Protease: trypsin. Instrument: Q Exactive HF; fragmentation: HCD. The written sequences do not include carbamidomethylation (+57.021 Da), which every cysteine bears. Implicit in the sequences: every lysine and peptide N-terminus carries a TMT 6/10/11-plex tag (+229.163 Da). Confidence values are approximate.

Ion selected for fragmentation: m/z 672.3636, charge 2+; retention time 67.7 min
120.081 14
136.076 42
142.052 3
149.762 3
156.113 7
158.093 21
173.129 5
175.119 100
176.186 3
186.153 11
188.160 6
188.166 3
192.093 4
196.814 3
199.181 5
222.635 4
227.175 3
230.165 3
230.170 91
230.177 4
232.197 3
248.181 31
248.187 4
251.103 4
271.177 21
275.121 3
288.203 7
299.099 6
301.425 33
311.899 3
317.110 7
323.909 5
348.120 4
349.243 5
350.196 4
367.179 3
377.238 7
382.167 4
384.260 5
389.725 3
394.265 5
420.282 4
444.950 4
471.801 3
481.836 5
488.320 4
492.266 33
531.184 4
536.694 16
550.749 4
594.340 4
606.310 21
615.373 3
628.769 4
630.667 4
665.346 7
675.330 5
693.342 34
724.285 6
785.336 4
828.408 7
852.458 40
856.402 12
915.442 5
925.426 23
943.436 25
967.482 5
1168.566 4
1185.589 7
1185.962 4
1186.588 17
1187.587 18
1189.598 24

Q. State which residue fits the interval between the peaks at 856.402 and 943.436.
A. The two peaks differ by 87.034; this matches serine (S), residue mass 87.032.

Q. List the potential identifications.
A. FDNSYSLLR, probability 0.99

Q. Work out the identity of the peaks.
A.
175.119 y(1)
288.203 y(2)
488.320 y(4)
852.458 y(7)
967.482 y(8)
377.238 b(1)
492.266 b(2)
606.310 b(3)
693.342 b(4)
856.402 b(5)
943.436 b(6)
158.093 y(1)-NH3
271.177 y(2)-NH3
384.260 y(3)-NH3
675.330 b(4)-H2O
925.426 b(6)-H2O
349.243 a(1)
665.346 a(4)
828.408 a(5)
915.442 a(6)
199.181 int LL-CO
227.175 int LL
251.103 int SY
299.099 int DNS-H2O
317.110 int DNS
120.081 imm. F
136.076 imm. Y
230.170 intact tag